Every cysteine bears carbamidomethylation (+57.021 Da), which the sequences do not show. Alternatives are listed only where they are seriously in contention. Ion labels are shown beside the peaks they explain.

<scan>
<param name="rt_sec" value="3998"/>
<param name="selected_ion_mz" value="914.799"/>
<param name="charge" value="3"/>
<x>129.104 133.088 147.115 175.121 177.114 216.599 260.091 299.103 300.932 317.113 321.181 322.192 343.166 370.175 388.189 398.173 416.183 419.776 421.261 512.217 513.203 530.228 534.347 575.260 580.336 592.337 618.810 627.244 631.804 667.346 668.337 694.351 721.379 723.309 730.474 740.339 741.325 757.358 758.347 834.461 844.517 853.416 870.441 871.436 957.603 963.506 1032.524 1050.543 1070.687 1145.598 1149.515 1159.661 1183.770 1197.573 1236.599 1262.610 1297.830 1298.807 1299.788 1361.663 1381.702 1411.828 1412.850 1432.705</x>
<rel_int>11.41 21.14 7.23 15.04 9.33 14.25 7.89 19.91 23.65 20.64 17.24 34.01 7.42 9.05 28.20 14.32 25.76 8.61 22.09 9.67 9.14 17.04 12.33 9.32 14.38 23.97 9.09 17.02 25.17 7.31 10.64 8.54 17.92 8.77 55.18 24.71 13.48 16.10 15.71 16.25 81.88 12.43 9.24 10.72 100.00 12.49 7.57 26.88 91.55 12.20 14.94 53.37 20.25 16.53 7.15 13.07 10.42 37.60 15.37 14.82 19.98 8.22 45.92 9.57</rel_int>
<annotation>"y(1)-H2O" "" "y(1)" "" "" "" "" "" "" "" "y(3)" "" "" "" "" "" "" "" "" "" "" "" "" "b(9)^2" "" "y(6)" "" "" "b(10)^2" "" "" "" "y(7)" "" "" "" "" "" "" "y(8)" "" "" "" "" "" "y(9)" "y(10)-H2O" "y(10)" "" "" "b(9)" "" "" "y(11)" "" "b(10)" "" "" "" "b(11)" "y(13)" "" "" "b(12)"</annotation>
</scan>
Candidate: DKIEEEYQNLVALM(ox)SELEGTLSSK
Certainty: firm, 99%
Alternatives: n/a
Modified residues: oxidation on M14
Theoretical neutral mass: 2741.3317 Da
Share of listed intensity explained: 20%
Backbone bonds with an ion: 12 of 23
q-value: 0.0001
Observed mass: 2741.375 Da

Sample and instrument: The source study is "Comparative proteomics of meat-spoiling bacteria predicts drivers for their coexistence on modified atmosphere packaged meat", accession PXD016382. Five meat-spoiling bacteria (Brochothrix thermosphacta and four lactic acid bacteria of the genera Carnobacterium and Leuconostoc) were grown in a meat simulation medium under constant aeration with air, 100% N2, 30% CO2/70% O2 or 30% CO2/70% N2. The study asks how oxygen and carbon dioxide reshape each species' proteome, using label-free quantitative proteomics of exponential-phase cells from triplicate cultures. Cells lysed in 8 M urea by bead beating, reduced (DTT), alkylated (chloroacetamide), trypsin digested, desalted; nanoLC C18 50 min gradient on Q Exactive HF-X, DDA, HCD, positive mode, label-free quantification. The sample: material: bacterial cells; medium: meat simulation medium; time: exponential growth phase. The proteins were cleaved with trypsin. Note that the data were acquired on Q Exactive HF-X with HCD fragmentation.